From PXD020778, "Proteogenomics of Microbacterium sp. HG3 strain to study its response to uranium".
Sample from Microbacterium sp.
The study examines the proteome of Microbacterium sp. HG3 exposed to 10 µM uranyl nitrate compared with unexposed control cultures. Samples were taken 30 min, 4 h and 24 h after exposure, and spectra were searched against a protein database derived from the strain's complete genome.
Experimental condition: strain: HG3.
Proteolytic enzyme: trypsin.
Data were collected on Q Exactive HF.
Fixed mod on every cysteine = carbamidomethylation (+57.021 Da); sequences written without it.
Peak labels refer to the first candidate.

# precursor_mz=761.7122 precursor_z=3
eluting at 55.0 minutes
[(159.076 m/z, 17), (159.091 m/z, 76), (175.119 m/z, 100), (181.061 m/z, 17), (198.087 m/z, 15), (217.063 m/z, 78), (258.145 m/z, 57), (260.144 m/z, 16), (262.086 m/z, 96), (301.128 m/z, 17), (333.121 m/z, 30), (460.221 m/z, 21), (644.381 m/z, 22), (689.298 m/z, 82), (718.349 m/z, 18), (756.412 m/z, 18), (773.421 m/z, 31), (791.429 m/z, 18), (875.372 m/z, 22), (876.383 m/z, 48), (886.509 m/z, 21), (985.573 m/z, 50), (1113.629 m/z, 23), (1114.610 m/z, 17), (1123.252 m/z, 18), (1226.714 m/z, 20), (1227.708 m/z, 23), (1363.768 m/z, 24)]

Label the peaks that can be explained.
175.119: y1 +R, 644.381: y6, 773.421: y7 +E, 886.509: y8 +L, 985.573: y9 +V, 1113.629: y10 +Q, 1226.714: y11 +L, 1363.768: y12 +H, 262.086: b2 +M(ox)N, 333.121: b3 +A, 198.087: b2-CH4SO, 159.076: internal-SA, 1227.708: y11 iso1

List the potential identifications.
{"M(ox)NAEYSAHHLQVLEGLEAVR": 0.99}

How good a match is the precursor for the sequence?
Theoretical m/z = 761.7111, thus error = +1.5 ppm.

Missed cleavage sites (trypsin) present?
Zero missed sites.

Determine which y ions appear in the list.
y1, y6, y7, y8, y9, y10, y11 and y12.

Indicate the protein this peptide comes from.
DNA topoisomerase (ATP-hydrolyzing) (MLI01_19720, A0A4Y4BAE8, Microbacterium maritypicum), residues 1 to 20.